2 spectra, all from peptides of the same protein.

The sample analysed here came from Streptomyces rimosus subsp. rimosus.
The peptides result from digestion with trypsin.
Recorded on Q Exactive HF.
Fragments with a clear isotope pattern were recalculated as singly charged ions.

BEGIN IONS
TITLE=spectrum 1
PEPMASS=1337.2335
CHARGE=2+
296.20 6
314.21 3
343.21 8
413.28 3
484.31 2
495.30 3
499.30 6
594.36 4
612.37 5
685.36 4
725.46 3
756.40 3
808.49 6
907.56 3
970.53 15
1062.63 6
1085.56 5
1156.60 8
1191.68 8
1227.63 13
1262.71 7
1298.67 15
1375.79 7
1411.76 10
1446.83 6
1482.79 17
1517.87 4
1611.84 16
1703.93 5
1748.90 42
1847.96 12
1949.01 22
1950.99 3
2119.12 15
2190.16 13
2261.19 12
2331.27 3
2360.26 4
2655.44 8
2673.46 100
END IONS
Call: VTIVAAGITVHEALAAADTLAGEGVPAR
ID confidence: confident, 99%
Could also be: none
Fragment annotation: 296.20 -> b3-H2O; 314.21 -> b3; 343.21 -> y3; 413.28 -> b4; 484.31 -> b5; 499.30 -> y5; 594.36 -> b7-H2O; 612.37 -> b7; 685.36 -> y7; 725.46 -> b8; 756.40 -> y8; 808.49 -> b9-H2O; 907.56 -> b10-H2O; 970.53 -> y10; 1062.63 -> b11; 1085.56 -> y11; 1156.60 -> y12; 1191.68 -> b12; 1227.63 -> y13; 1262.71 -> b13; 1298.67 -> y14; 1375.79 -> b14; 1411.76 -> y15; 1446.83 -> b15; 1482.79 -> y16; 1517.87 -> b16; 1611.84 -> y17; 1703.93 -> b18; 1748.90 -> y18; 1847.96 -> y19; 1949.01 -> y20; 2119.12 -> y22; 2190.16 -> y23; 2261.19 -> y24; 2331.27 -> b25; 2360.26 -> y25; 2673.46 -> parent

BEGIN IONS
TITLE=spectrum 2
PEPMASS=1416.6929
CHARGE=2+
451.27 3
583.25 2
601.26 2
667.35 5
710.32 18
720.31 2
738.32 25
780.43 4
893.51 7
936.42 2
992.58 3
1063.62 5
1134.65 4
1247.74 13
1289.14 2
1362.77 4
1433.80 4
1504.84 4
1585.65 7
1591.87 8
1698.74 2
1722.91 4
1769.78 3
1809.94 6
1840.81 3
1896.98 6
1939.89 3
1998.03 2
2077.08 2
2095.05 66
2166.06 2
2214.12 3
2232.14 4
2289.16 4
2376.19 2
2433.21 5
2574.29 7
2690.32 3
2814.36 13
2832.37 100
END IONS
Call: AADAAGSGHPTSSMSAADLAAVLLSEYLR
ID confidence: confident, 99%
Could also be: none
Fragment annotation: 451.27 -> y3; 583.25 -> b8-H2O; 601.26 -> b8; 667.35 -> y5; 710.32 -> a9; 720.31 -> b9-H2O; 738.32 -> b9; 780.43 -> y6; 893.51 -> y7; 936.42 -> b11; 992.58 -> y8; 1063.62 -> y9; 1134.65 -> y10; 1247.74 -> y11; 1362.77 -> y12; 1433.80 -> y13; 1504.84 -> y14; 1585.65 -> b18; 1591.87 -> y15; 1698.74 -> b19; 1722.91 -> y16; 1769.78 -> b20; 1809.94 -> y17; 1840.81 -> b21; 1896.98 -> y18; 1939.89 -> b22; 1998.03 -> y19; 2077.08 -> y20-H2O; 2166.06 -> b24; 2214.12 -> y21-H2O; 2232.14 -> y21; 2289.16 -> y22; 2376.19 -> y23; 2433.21 -> y24; 2690.32 -> y27; 2832.37 -> parent

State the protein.
Transketolase 2 (tktB, A0ABY3YVY9).

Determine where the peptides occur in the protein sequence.
AADAAGSGHPTSSMSAADLAAVLLSEYLR (31-59), VTIVAAGITVHEALAAADTLAGEGVPAR (502-529).

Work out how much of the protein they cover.
Residue count: 57 covered of 623 total (9%).